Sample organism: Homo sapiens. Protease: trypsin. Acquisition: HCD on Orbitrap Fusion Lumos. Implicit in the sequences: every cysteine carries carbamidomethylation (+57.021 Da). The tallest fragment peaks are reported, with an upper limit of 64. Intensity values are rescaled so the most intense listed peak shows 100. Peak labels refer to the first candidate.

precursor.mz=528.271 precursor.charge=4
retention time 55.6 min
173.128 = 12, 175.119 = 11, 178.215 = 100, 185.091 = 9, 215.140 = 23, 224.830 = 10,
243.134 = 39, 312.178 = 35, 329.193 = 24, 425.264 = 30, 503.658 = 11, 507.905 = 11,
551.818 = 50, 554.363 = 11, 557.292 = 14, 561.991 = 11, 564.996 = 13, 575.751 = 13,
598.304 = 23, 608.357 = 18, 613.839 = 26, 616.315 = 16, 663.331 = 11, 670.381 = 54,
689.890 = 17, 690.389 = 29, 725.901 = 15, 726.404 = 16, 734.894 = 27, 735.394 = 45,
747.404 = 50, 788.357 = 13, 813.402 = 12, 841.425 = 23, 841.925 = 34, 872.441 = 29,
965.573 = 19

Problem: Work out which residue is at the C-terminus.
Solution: Residue: arginine (R).

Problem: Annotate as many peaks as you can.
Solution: 175.119 [y1] | 312.178 [y2] | 425.264 [y3] | 965.573 [y7] | 551.818 [y8^2] | 608.357 [y9^2] | 689.890 [y10^2] | 747.404 [y11^2] | 841.425 [y13^2] | 690.389 [y10^2 M+1] | 841.925 [y13^2 M+1]

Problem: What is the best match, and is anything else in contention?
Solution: QTAQGMDYLHAK[GG]NIIHR
P(correct): 0.99

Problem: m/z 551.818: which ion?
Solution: Identity of m/z 551.818: y8^2 - the last 8 residues (HAKNIIHR), charge 2+.

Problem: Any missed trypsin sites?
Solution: No, none.

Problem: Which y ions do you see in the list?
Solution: y1, y2, y3, y7, y8, y9, y10, y11 and y13.

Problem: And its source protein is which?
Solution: Serine/threonine-protein kinase A-Raf (ARAF, P10398), residues 412 to 428; number of other genes with the same peptide: 1.